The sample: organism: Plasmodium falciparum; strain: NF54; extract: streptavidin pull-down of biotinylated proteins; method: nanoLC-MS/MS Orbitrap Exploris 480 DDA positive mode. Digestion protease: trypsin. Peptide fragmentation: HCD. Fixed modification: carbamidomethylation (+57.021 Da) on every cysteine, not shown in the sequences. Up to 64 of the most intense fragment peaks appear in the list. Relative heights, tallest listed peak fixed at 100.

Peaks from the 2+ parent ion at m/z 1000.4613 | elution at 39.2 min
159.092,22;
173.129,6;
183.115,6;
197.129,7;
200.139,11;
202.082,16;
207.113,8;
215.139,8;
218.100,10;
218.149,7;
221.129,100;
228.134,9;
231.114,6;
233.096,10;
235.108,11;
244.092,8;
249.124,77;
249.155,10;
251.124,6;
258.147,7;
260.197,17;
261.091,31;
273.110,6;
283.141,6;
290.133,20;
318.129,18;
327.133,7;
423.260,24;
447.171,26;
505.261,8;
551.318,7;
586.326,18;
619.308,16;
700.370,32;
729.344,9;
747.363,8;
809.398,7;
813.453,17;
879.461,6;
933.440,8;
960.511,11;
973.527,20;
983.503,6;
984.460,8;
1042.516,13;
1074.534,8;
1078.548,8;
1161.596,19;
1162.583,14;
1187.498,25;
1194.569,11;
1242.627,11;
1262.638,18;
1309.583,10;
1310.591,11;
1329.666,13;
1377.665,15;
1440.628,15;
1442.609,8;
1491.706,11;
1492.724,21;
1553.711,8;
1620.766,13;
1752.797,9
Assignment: TFMENDTSNFLNYYLK
Est. probability: 99%
Modified residues: none
Bond coverage: 12 of 15
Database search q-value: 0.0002
Fragment assignments:
internal-LN-28 200.139
internal-SN 202.082
a2 221.129
internal-LN 228.134
b2-18 231.114
internal-ME-28 233.096
internal-EN 244.092
b2 249.124
y2 260.197
internal-ME 261.091
internal-YY 327.133
y3 423.260
y4 586.326
y5 700.370
y6 813.453
y7 960.511
y9 1161.596
y10 1262.638
y11 1377.665
y12 1491.706
y13 1620.766